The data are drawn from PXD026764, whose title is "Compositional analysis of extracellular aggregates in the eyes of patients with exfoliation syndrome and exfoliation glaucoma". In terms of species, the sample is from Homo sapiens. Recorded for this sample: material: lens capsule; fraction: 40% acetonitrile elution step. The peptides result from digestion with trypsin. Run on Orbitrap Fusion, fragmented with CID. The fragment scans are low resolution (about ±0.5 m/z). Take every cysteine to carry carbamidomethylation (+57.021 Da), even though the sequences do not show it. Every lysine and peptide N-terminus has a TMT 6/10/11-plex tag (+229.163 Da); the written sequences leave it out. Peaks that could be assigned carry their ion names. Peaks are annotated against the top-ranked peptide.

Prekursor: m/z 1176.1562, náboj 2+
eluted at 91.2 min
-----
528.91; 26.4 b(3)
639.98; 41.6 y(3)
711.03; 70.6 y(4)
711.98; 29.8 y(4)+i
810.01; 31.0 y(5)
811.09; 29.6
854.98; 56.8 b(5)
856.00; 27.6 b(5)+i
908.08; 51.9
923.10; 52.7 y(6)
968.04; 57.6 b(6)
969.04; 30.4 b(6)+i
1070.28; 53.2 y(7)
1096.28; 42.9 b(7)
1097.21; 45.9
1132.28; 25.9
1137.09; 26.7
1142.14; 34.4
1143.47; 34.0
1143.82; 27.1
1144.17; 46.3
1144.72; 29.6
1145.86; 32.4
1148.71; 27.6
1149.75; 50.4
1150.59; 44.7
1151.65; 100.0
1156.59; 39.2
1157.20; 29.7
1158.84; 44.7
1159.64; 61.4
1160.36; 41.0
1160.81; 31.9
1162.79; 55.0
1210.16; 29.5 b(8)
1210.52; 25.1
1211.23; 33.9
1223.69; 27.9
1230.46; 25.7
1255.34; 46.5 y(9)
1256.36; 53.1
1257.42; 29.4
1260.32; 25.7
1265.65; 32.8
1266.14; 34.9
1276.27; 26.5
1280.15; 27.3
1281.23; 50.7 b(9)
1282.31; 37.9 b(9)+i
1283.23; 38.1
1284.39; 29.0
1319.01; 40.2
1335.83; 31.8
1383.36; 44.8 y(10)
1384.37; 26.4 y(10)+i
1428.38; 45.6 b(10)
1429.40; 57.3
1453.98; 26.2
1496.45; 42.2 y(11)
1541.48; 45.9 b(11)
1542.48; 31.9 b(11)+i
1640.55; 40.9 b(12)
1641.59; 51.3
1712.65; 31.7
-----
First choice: LGEYYLQNAFLVAYTK
P(correct): 99%
Modified residues: only the fixed ones
Formula: C107[13C]8H173N21[15N]2O29
Calculated mass: 2350.2979 Da
Explained intensity: 38%
Cleavages seen: 10 of 15
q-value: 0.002
Protein match: Alpha-fetoprotein (AFP, P02771)
Protein positions: 422-437
Stretches of unproven order: L1-E3, Y14-K16